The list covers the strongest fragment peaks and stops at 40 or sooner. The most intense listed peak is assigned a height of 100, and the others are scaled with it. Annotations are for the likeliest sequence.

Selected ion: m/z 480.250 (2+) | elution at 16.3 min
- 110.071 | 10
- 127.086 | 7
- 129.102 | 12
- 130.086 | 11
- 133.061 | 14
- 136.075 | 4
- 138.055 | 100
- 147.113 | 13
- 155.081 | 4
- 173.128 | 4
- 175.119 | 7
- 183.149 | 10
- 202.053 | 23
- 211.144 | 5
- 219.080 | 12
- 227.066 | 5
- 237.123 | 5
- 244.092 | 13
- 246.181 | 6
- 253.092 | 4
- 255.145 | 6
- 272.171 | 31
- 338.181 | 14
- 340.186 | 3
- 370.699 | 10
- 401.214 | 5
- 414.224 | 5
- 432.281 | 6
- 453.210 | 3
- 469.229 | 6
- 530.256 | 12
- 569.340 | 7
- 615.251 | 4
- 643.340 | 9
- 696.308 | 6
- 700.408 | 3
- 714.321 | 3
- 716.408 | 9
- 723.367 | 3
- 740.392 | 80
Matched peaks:
- y1+, 147.113
- y2+, 246.181
- y4+, 432.281
- y5+, 569.340
- y6+, 716.408
- b2+, 244.092
- b5+, 615.251
- b6+, 714.321
- y1-H2O+, 129.102
- y1-NH3+, 130.086
- y7-NH3++, 414.224
- b2-NH3+, 227.066
- b6-H2O+, 696.308
- imm. H, 110.071
Likeliest peptide: DQFHSVVK - high, 99%
Modifications: none
Elemental formula: C43H66N12O13
Bonds covered: 6 of 7
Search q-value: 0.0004
Organism: Xenopus laevis
Observed mass: 958.485 Da
Order not fixed by the main ion series: D1-Q2

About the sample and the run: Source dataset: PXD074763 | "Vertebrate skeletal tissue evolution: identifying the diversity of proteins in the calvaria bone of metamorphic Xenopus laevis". This sample is of Xenopus laevis origin. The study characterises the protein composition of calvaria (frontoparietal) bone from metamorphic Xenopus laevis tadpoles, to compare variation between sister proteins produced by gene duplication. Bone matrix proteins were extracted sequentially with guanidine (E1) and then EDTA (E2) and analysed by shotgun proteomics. Sample conditions: material: calvaria bone (frontoparietal); time: stage NF60 (metamorphic tadpole). The digestion used trypsin. The fragmentation method was HCD, and the measurements were made on Q Exactive HF-X.